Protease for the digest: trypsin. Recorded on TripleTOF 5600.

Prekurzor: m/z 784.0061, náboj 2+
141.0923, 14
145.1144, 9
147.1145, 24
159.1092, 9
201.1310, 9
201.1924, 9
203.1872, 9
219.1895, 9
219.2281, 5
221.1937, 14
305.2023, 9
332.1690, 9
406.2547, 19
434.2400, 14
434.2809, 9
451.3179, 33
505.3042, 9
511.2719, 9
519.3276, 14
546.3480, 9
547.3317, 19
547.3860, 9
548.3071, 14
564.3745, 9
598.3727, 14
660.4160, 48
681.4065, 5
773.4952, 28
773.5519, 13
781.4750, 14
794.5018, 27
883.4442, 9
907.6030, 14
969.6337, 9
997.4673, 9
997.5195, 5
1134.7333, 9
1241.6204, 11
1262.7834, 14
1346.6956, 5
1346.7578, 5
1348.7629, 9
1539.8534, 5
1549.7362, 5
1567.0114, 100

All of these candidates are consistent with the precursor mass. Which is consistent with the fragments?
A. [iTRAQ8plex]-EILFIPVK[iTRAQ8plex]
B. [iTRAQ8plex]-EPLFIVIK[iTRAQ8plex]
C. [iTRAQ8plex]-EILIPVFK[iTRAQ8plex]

The peptide is [iTRAQ8plex]-EILIPVFK[iTRAQ8plex] (C). Number of matched b and y ions: 4 for A, 1 for B and 7 for C.

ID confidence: 0.99
Ions assigned:
| m/z | ion |
|---|---|
| 406.25 | a1 |
| 434.28 | y1-NH3 |
| 451.32 | y1 |
| 547.33 | b2 |
| 598.37 | y2 |
| 660.42 | b3 |
| 773.50 | b4 |
| 794.50 | y4 |
| 907.60 | y5 |
| 969.63 | b6 |